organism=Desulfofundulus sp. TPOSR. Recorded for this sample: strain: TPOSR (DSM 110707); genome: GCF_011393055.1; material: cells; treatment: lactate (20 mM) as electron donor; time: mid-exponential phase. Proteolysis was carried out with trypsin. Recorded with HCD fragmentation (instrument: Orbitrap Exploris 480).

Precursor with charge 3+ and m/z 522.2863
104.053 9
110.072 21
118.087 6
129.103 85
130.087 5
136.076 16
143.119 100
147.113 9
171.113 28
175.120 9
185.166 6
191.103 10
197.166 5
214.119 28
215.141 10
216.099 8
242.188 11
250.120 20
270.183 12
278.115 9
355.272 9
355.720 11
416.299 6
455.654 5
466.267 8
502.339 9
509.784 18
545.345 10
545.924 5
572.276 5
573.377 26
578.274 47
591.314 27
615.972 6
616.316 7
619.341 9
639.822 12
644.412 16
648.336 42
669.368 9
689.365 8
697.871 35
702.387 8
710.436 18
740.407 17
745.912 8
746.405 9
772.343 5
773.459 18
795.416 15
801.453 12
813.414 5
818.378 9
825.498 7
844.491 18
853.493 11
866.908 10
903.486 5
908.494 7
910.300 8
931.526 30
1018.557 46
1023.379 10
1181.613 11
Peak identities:
* 147.113 = y1
* 416.299 = y3
* 545.345 = y4
* 644.412 = y5
* 773.459 = y6
* 844.491 = y7
* 931.526 = y8
* 466.267 = y8^2+
* 1018.557 = y9
* 509.784 = y9^2+
* 1181.613 = y10
* 591.314 = y10^2+
* 648.336 = y11^2+
* 697.871 = y12^2+
* 171.113 = b2
* 270.183 = b3
* 129.103 = y1-H2O
* 130.087 = y1-NH3
* 639.822 = y11-NH3^2+
* 616.316 = b6-H2O
* 143.119 = a2
* 242.188 = a3
* 214.119 = int. VN
* 250.120 = int. NY-CO
* 278.115 = int. NY
* 136.076 = Imm-Y
Interpretation: GIVNYSSAEVERIK
Chance of being right: 99%
Calculated monoisotopic mass: 1563.8257 Da
Mass error: +7.3 ppm
Explained intensity: 61%
Backbone bonds with an ion: 11 of 13
Stretches of unproven order: G1-I2, R12-I13